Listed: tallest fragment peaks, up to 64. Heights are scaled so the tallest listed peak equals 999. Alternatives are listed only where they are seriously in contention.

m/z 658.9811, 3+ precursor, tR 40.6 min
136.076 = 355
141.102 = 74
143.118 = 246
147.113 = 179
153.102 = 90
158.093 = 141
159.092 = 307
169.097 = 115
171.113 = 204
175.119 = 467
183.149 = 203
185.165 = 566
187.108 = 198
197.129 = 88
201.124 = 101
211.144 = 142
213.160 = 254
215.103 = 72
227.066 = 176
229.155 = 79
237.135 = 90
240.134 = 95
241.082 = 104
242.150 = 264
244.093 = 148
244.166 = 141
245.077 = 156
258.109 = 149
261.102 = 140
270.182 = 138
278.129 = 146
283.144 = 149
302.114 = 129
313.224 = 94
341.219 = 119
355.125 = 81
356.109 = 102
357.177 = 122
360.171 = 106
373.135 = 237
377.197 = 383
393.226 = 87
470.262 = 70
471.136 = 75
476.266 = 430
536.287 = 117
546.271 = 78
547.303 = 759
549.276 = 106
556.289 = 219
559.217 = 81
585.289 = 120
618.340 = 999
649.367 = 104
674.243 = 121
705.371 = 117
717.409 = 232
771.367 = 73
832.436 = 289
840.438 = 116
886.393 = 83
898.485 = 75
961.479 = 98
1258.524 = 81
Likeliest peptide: IVGAEDWDQEDVAAVVCR
ID confidence: 99%
PTMs: none
Formula: C84H131N23O30S
Precursor error: +3.1 ppm
Bond coverage: 16 of 17
Neutral mass: 1973.921 Da
Peak annotations:
ion	m/z
VA-CO internal	143.12
y1-NH3	158.09
imm. W	159.09
VA internal	171.11
y1	175.12
a2	185.17
DV-CO internal	187.11
b2	213.16
DV internal	215.10
ED-H2O internal	227.07
VAA internal	242.15
DQ internal	244.09
ED internal	245.08
QE internal	258.11
y2-NH3	261.10
b3	270.18
y2	278.13
DW internal	302.11
a4	313.22
b4	341.22
DQE-H2O internal	355.13
VGAE internal	357.18
y3-NH3	360.17
DQE internal	373.14
y3	377.20
b5	470.26
y4	476.27
y5	547.30
WDQE internal	559.22
b6	585.29
y6	618.34
y7	717.41
b7	771.37
y8	832.44
b8	886.39
y9	961.48
b11	1258.52

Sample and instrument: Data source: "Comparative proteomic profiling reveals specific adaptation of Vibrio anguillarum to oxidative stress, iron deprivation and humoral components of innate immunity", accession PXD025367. Sample details: organism: Vibrio anguillarum. The digest was prepared with trypsin. The measurements used Q Exactive as the mass spectrometer and HCD for fragmentation.